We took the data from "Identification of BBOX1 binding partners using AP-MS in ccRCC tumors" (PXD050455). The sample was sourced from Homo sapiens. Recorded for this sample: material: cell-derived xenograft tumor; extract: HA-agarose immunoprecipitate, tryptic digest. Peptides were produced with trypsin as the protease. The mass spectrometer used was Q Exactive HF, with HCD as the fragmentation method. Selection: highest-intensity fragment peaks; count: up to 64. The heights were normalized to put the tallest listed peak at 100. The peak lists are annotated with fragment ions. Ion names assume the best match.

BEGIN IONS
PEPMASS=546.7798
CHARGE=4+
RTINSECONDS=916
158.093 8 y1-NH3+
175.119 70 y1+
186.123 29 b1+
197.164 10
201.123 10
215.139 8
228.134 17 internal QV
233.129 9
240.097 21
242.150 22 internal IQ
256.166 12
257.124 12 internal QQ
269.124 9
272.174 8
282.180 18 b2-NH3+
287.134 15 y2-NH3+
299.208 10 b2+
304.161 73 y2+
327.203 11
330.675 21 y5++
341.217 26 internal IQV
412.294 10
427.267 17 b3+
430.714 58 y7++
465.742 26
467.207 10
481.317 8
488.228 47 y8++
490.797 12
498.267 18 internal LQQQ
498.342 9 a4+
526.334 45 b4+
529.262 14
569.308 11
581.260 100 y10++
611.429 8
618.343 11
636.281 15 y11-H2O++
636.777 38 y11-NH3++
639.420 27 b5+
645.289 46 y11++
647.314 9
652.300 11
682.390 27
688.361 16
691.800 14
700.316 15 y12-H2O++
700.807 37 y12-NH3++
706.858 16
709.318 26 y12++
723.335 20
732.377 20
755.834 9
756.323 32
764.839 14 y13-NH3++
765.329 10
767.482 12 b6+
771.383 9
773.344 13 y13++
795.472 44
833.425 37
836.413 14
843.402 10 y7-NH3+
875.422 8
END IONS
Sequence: [Carbamidomethyl]-KIQVLQQQADDAEERAER, probability 80%; alternatively K[Carbamidomethyl]IQVLQQQADDAEERAER, probability 10%
Localization is not certain.